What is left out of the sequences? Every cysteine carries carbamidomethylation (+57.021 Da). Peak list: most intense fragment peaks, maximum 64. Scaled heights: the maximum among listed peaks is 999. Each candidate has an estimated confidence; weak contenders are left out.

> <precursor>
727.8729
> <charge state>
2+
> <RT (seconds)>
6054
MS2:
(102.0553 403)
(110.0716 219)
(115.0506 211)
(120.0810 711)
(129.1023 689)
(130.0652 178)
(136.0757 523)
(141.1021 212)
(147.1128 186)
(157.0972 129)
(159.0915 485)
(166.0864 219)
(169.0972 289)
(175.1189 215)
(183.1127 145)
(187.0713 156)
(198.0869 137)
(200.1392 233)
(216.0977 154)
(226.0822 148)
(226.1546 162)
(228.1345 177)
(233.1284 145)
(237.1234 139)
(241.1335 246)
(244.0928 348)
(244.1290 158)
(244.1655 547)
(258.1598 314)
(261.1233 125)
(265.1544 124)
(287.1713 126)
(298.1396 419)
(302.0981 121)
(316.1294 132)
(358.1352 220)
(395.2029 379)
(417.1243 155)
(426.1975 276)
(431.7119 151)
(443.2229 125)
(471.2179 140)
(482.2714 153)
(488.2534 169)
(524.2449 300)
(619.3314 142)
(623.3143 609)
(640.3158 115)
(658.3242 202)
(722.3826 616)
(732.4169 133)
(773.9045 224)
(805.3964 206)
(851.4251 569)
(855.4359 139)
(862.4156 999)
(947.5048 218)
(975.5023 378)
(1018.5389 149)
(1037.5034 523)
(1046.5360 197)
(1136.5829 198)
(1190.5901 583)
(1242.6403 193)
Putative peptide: RANNTTFGLASGVF
Probability: 0.99
Monoisotopic mass: 1453.7314 Da
Intensity explained: 28%
Cleavages seen: 7 of 13
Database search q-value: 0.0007
Protein's organism: Dicentrarchus labrax
Termini: one end was not made by the enzyme
Matched peaks: {"b8": 862.4156, "imm(F)": 120.0810, "b12": 1190.5901, "b9": 975.5023, "y1": 166.0864, "a9": 947.5048, "b7": 805.3964, "b6": 658.3242, "b10": 1046.5360, "b9^2": 488.2534, "SGV internal": 244.1290, "ASG internal": 216.0977, "b8^2": 431.7119, "a10": 1018.5389, "ASG-H2O internal": 198.0869, "y2": 265.1544, "b6-H2O": 640.3158}

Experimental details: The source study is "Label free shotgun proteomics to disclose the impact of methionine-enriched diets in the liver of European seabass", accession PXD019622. The sample material stems from Dicentrarchus labrax. Experimental condition: material: liver; time: 85 days of feeding. Cleaved with trypsin. The mass spectrometer was Q Exactive.